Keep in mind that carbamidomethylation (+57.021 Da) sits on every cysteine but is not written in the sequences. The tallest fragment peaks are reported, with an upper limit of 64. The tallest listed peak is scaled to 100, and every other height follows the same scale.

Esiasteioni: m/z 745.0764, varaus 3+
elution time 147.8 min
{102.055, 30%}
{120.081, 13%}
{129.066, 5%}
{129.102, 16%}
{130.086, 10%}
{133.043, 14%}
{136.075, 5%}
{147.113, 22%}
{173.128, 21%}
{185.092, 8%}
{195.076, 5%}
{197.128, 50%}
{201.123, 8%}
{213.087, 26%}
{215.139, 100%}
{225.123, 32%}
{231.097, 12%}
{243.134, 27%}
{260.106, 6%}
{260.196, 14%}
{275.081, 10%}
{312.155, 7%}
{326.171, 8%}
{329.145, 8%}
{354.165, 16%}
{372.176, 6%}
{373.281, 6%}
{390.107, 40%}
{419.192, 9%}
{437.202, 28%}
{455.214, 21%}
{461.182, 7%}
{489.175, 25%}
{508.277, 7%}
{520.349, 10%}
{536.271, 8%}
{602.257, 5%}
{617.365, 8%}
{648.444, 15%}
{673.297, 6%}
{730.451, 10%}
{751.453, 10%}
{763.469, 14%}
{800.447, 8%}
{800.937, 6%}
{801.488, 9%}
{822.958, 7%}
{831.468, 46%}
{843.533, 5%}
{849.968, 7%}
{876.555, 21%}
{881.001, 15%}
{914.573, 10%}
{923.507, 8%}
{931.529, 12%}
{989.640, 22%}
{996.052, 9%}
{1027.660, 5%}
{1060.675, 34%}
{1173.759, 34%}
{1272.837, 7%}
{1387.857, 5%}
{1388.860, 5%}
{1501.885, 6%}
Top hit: ELETVCNDVLALLDKFLIK [99%]
PTMs: only the fixed ones | Chemical formula: C101H169N23O31S | Monoisotopic mass: 2232.2076 Da | Backbone bonds with an ion: 17 of 18 | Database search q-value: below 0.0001 | Protein match: 14-3-3 protein eta (Ywhah, P68510) | Organism: Mus musculus | Order not shown by the fragments: E1-L2
Ion assignments: y1 +K at 147.113, y2 +I at 260.196, y3 +L at 373.281, y4 +F at 520.349, y5 +K at 648.444, y6 +D at 763.469, y7 +L at 876.555, y8 +L at 989.640, y9 +A at 1060.675, y10 +L at 1173.759, y11 +V at 1272.837, y12 +D at 1387.857, y13 +N at 1501.885, y13++ at 751.453, y14++ +C at 831.468, y15++ +V at 881.001, y16++ +T at 931.529, y17++ +E at 996.052, b2 +EL at 243.134, b3 +E at 372.176, y1-H2O at 129.102, y1-NH3 at 130.086, y14-NH3++ at 822.958, b2-H2O at 225.123, b3-H2O at 354.165, b4-H2O at 455.214, a1 at 102.055, a2 at 215.139, internal TV-CO at 173.128, internal TV at 201.123, internal ET-H2O at 213.087, internal ET at 231.097, internal VC at 260.106, internal CN at 275.081, internal NDV at 329.145, internal CND at 390.107, internal VCND at 489.175, immonium F at 120.081, immonium C(cam) at 133.043, y12 iso1 at 1388.860

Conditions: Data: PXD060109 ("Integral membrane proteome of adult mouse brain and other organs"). The material is from Mus musculus. The sample: genotype: wild type; material: lung; extract: integral membrane fraction (carbonate-extracted); time: adult. Peptides were generated by digestion with trypsin.